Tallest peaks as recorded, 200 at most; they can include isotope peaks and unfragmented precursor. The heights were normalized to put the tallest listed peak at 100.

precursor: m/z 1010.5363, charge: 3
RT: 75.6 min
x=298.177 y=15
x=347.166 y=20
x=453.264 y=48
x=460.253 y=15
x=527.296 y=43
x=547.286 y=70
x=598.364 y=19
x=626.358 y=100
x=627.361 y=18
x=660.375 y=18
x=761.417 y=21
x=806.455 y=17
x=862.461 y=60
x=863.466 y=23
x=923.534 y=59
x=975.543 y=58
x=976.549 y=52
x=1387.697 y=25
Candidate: [+57.0215]-KQNVVPTVLALGSDVDM[+15.9949]DVLTTLSLGDR [25%]; K[+57.0215]QNVVPTVLALGSDVDM[+15.9949]DVLTTLSLGDR [15%]
The peaks do not settle the modification site.
Ions assigned for the first candidate: internal-VPT at 298.177, y3 at 347.166, b8-H2O²⁺ at 453.264, y4 at 460.253, b4 at 527.296, y5 at 547.286, a5 at 598.364, b5 at 626.358, b5 iso1 at 627.361, y6 at 660.375, y7 at 761.417, b7-H2O at 806.455, y8 at 862.461, y8 iso1 at 863.466, b8 at 923.534, y9 at 975.543, y9 iso1 at 976.549

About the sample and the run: Taxonomy: Homo sapiens. Experimental condition: material: skin, inner arm (sun-protected). Digestion enzyme: trypsin. The instrument used was LTQ Orbitrap Velos.